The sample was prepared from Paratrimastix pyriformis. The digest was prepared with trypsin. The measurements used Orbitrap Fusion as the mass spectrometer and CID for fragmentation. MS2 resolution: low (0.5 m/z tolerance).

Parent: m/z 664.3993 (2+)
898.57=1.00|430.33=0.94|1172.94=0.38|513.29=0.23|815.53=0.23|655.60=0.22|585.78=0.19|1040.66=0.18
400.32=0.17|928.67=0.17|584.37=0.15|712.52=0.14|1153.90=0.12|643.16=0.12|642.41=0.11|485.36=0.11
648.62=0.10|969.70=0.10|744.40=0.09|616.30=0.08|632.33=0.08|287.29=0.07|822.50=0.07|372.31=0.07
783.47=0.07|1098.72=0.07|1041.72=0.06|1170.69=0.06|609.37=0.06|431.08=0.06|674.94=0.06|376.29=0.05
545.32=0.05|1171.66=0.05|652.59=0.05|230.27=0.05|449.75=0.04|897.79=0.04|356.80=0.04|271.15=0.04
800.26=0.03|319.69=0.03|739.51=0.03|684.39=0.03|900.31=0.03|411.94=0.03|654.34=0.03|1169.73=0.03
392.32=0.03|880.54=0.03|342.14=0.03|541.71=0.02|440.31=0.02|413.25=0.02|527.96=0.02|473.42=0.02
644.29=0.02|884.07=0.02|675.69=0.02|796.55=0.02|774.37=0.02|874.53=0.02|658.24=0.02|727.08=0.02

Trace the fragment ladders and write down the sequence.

The precursor at m/z 664.3993, charge 2+, has a neutral mass of 1326.784 Da.

y series | from C-terminus | start H2O + H+ (19.018):
y(n) 430.33: +411.31 = unidentified residues
y(n) 545.32: +114.99 = D
y(n) 616.30: +70.98 = A
y(n) 744.40: +128.10 = Q
y(n) 815.53: +71.13 = A
y(n) 928.67: +113.14 = L/I
Between the last y ion and the whole peptide (MH+): 399.12 = possibly A + V, or G + L/I, after taking off the terminal +229.16 (order not shown)

b ladder (N-terminus first), start = proton (1.007):
b1 287.29: +286.28 = G with the terminal +229.16
b2 400.32: +113.03 = L/I
b3 513.29: +112.97 = L/I
b4 584.37: +71.08 = A
b5 712.52: +128.15 = Q
b6 783.47: +70.95 = A
b7 898.57: +115.10 = D
b8 969.70: +71.13 = A
b9 1040.66: +70.96 = A
b10 1153.90: +113.24 = L/I
What is left from the last b ion to MH+ less water: 155.88 = R

The matching sequence is [TMT6plex]-GLLAQADAALR, which has a calculated mass of 1326.782 Da. The masses do not tell L from I, so that choice is not read from the ladders.

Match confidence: 99%
Fragment matches: 271.15 y2-NH3; 287.29 b1; 372.31 a2; 400.32 b2; 413.25 y4-NH3; 430.33 y4; 485.36 a3; 513.29 b3; 545.32 y5; 584.37 b4; 616.30 y6; 655.60 p-H2O^2; 712.52 b5; 744.40 y7; 783.47 b6; 815.53 y8; 880.54 b7-H2O; 898.57 b7; 928.67 y9; 969.70 b8; 1040.66 b9; 1153.90 b10